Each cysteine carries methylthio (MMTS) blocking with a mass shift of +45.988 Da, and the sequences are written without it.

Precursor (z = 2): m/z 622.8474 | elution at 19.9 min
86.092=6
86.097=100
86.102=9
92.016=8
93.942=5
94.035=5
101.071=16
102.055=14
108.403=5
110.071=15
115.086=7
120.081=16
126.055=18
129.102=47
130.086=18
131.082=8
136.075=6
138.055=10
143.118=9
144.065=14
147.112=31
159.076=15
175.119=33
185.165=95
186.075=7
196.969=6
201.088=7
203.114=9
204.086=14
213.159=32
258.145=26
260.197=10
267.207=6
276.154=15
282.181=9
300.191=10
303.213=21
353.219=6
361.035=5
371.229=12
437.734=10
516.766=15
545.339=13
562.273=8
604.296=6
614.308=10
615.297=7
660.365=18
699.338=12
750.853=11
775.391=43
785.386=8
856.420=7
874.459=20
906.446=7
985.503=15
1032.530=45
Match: LVSAVN(deam)DIEKR, probability 99%
Calculated monoisotopic mass: 1243.6772 Da; Share of listed intensity explained: 57%; Cleavages seen: 8 of 10; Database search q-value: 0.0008; Protein's organism: Diaphorina citri; Neutral mass: 1243.680 Da
Peak labels:
imm L/I	86.097
imm E	102.055
int SA-CO	131.082
int SA	159.076
y1	175.119
a2	185.165
b2	213.159
int EK	258.145
b3-H2O	282.181
b3	300.191
y2	303.213
b4-H2O	353.219
b4	371.229
y7^2+	437.734
y9^2+	516.766
y4	545.339
y5	660.365
y6	775.391
y7	874.459
y9	1032.530

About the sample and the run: Taxonomy: Diaphorina citri. Protein digestion was performed with trypsin. Tandem mass spectra were obtained on Q Exactive.